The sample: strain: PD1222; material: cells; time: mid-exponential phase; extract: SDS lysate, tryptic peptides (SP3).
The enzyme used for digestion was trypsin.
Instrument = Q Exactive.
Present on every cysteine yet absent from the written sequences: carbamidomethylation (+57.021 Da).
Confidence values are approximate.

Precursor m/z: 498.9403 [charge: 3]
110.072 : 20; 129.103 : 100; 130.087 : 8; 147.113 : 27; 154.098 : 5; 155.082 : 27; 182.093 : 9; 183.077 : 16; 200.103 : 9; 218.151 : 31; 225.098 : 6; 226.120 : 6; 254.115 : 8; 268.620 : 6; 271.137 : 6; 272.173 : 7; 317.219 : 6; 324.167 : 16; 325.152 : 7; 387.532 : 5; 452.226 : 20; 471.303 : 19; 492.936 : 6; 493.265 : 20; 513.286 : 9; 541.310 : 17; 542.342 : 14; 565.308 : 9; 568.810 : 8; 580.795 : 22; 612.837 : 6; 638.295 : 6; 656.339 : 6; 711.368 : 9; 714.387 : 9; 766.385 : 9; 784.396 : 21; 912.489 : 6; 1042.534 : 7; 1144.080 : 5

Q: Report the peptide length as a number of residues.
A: 14 residues long.

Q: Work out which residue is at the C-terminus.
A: Lysine, i.e. K.

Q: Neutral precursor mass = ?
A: The neutral mass is 1493.799 Da, from (m/z − 1.00728) × 3.

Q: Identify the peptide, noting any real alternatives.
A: QAAAQLKQDSHVAK
Estimated confidence: secure
Competing matches: none in contention

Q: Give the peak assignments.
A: 147.113: y_1 | 218.151: y_2 | 317.219: y_3 | 541.310: y_5 | 656.339: y_6 | 784.396: y_7 | 912.489: y_8 | 513.286: y_9++ | 612.837: y_11++ | 200.103: b_2 | 271.137: b_3 | 129.103: y_1-H2O | 130.087: y_1-NH3 | 766.385: y_7-H2O | 568.810: y_10-NH3++ | 182.093: b_2-H2O | 183.077: b_2-NH3 | 254.115: b_3-NH3 | 324.167: b_4-H2O | 325.152: b_4-NH3 | 452.226: b_5-H2O | 565.308: b_6-H2O | 580.795: b_11-H2O++ | 492.936: precursor-H2O+++ | 493.265: precursor-NH3+++ | 225.098: int. SH | 110.072: imm. H